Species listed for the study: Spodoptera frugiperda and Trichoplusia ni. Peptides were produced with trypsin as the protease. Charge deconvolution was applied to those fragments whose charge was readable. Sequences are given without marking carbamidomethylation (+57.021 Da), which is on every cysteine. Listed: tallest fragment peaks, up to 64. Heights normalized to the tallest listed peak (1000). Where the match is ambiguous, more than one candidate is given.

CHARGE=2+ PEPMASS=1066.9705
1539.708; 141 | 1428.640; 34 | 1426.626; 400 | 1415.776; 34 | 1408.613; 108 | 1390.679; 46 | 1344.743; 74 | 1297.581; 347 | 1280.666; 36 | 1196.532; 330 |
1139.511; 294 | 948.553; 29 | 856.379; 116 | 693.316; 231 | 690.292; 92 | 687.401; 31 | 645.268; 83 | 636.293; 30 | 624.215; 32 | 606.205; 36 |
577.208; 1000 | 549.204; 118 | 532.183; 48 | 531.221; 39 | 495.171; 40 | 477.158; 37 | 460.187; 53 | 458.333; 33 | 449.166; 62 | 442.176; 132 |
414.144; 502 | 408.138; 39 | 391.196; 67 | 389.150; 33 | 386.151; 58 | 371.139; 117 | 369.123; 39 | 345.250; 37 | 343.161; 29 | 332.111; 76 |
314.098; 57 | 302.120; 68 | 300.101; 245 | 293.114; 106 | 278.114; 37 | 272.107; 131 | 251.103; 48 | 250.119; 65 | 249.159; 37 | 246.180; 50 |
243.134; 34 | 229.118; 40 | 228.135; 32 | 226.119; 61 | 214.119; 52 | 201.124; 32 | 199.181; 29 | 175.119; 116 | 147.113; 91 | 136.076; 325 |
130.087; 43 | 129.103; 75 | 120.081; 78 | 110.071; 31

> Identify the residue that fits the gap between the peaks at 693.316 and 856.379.
The gap is 163.063, which matches tyrosine (Y), residue mass 163.063.

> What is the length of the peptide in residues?
Residues: 19.

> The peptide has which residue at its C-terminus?
Arginine, written R.

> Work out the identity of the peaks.
136.076 (Y immonium); 175.119 (y1); 214.119 (int. VN); 243.134 (int. IE); 250.119 (int. NY-CO); 278.114 (int. NY); 391.196 (y3); 414.144 (b4-NH3); 577.208 (b5-NH3); 636.293 (y6); 690.292 (b6-NH3); 693.316 (y7); 856.379 (y8); 1139.511 (y10); 1196.532 (y11); 1297.581 (y12); 1408.613 (y13-H2O); 1426.626 (y13); 1539.708 (y14)

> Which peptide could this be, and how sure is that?
CGVNYIETGPWYGSGTSER (0.99)